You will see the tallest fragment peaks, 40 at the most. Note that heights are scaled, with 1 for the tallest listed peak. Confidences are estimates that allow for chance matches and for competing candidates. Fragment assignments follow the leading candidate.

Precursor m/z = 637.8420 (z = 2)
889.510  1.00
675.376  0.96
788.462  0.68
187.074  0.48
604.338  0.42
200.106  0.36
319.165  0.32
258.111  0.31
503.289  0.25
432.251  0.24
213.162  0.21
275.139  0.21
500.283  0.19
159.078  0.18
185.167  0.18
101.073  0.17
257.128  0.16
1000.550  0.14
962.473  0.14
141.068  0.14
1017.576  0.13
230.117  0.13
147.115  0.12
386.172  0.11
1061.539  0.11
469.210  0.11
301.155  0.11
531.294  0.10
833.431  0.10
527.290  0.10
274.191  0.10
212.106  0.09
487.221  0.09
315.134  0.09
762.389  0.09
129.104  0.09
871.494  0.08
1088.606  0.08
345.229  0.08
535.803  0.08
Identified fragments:
147.115,y1
319.165,y3
432.251,y4
503.289,y5
604.338,y6
675.376,y7
788.462,y8
889.510,y9
1017.576,y10
1088.606,y11
187.074,b2
258.111,b3
386.172,b4
487.221,b5
129.104,y1-H2O
301.155,y3-H2O
871.494,y9-H2O
1000.550,y10-NH3
500.283,y10-H2O 2+
535.803,y11-H2O 2+
469.210,b5-H2O
159.078,a2
230.117,a3
200.106,internal-AQ
315.134,internal-DAQ
101.073,imm(Q)
What it could be: {"ADAQTLATALGDK": "almost certain"}
Molecular formula: C53H91N15O21
Calculated mass: 1273.6514 Da
Precursor error: +14.2 ppm
Intensity explained: 79%
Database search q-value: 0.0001
From protein: DNA 3'-5' helicase (C122C_0276, A0A9Q3SV67)
Protein positions: 690-702
Species: Leuconostoc gasicomitatum
Precursor neutral mass: 1273.669 Da
Residues the ladder does not order: A1-D2, G11-D12

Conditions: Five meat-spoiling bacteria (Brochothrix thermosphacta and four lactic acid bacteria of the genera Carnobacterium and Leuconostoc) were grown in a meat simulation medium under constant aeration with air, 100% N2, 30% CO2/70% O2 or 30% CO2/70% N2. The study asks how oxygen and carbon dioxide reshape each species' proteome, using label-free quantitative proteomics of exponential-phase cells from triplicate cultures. Sample details: material: bacterial cells; medium: meat simulation medium; time: exponential growth phase. Digest: trypsin. Tandem mass spectra were obtained on Q Exactive HF-X by means of HCD fragmentation.